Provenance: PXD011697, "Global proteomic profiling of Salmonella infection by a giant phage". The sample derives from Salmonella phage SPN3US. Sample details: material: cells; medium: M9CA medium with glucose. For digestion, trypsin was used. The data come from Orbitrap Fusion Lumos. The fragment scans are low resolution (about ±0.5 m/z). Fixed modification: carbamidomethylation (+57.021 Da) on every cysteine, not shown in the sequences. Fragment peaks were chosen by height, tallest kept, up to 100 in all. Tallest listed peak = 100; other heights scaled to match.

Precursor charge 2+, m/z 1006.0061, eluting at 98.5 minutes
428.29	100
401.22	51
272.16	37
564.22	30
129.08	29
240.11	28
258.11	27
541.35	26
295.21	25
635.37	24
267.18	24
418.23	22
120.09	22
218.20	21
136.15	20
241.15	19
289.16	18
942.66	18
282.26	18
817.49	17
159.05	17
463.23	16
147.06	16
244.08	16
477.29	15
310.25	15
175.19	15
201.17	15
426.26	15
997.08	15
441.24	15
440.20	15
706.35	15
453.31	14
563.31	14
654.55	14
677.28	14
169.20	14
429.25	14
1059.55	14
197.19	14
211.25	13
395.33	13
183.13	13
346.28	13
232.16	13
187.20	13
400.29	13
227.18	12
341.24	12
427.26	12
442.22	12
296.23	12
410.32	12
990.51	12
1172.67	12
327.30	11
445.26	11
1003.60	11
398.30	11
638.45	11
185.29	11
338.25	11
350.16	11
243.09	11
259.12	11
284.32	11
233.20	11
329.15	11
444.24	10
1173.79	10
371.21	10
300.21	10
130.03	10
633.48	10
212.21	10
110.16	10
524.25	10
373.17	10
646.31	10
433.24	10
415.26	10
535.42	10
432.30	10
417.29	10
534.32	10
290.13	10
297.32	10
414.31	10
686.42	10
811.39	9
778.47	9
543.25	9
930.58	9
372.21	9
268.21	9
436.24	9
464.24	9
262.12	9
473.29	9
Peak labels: y1 +K = 147.06; y2 +A = 218.20; y4 +PI = 428.29; y5 +L = 541.35; y6 +L = 654.55; y7 +Y = 817.49; y8 +W = 1003.60; b2 +QC = 289.16; b3 +E = 418.23; y1-H2O = 129.08; y2-NH3 = 201.17; y4-H2O = 410.32; b2-NH3 = 272.16; b3-NH3 = 401.22; b4-NH3 = 564.22; b6-NH3 = 706.35; precursor-H2O 2+ = 997.08; imm. Y = 136.15; imm. W = 159.05; y4 13C = 429.25
Proposed peptide: QCEYAAADVWYLLPIAK, probability 0.99
Theoretical neutral mass: 2009.9921 Da
Backbone bonds with an ion: 9 of 16
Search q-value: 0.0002
Precursor neutral mass: 2009.998 Da
Stretches of unproven order: Q1-C2, Y4-V9, P14-I15